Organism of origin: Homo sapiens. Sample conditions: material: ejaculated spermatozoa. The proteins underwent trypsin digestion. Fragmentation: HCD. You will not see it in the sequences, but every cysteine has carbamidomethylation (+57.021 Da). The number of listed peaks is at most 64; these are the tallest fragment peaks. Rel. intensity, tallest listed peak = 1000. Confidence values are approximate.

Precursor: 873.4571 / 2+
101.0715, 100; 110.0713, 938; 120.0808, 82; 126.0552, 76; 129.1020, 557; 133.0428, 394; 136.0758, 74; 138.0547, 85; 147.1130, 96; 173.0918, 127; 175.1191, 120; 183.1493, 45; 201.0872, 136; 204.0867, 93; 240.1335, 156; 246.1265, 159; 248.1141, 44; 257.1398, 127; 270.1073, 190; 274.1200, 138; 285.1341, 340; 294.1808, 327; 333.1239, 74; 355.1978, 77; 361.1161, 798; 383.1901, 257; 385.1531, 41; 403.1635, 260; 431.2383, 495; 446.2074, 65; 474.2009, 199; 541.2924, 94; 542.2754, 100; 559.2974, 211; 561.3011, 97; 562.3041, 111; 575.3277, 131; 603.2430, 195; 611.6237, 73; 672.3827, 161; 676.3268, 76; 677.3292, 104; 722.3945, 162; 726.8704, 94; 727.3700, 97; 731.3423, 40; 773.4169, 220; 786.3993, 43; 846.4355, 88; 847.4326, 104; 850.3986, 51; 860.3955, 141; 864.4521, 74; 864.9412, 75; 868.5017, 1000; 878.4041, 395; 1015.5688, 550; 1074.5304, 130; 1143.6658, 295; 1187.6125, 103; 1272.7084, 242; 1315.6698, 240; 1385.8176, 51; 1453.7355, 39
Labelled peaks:
* 101.07 = immonium Q
* 110.07 = immonium H
* 120.08 = immonium F
* 129.10 = y1-H2O
* 133.04 = immonium C(cam)
* 147.11 = y1
* 173.09 = a2
* 201.09 = b2
* 246.13 = int. CL-CO
* 257.14 = int. HF-CO
* 274.12 = int. CL
* 285.13 = int. HF
* 294.18 = y2
* 333.12 = a3
* 361.12 = b3
* 385.15 = int. ECL-H2O
* 403.16 = int. ECL
* 431.24 = y3
* 446.21 = a4
* 474.20 = b4
* 542.28 = y4-NH3
* 559.30 = y4
* 575.33 = int. PVIQH
* 603.24 = b5
* 672.38 = y5
* 722.39 = int. PVIQHF
* 726.87 = b12 2+
* 727.37 = b12 2+ M+1
* 731.34 = b6
* 773.42 = y12 2+
* 860.40 = b7-H2O
* 864.45 = p-H2O 2+
* 864.94 = p-NH3 2+
* 868.50 = y7
* 878.40 = b7
* 1015.57 = y8
* 1074.53 = b9
* 1143.67 = y9
* 1187.61 = b10
* 1272.71 = y10
* 1315.67 = b11
Suggested sequence: AECLEKFPVIQHFK (almost certain)
Elemental formula: C81H124N20O21S | Error: +1.5 ppm | Explained intensity: 82% | Backbone bonds with an ion: 11 of 13 | Protein's organism: Homo sapiens | Order not shown by the fragments: A1-E2, P8-V9